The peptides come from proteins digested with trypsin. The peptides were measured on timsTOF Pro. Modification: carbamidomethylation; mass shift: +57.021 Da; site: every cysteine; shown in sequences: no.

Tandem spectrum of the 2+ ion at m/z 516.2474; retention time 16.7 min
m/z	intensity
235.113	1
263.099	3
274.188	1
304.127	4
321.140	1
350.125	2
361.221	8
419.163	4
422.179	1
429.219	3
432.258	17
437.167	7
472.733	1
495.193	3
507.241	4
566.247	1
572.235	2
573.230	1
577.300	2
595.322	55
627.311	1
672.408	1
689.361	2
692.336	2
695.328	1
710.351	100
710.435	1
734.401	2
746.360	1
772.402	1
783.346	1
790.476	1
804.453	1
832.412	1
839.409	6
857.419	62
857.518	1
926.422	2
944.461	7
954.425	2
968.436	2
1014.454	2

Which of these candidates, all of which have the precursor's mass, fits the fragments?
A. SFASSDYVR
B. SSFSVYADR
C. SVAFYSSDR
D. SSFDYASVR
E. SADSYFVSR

The answer is SSFDYASVR, option D.

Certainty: 99%
What each peak is: y(2) at 274.188; y(3) at 361.221; y(4) at 432.258; y(5) at 595.322; y(6) at 710.351; y(7) at 857.419; y(7)(2+) at 429.219; y(8) at 944.461; y(8)(2+) at 472.733; b(4) at 437.167; y(6)-18 at 692.336; y(7)-18 at 839.409; b(3)-18 at 304.127; b(4)-18 at 419.163; precursor-18(2+) at 507.241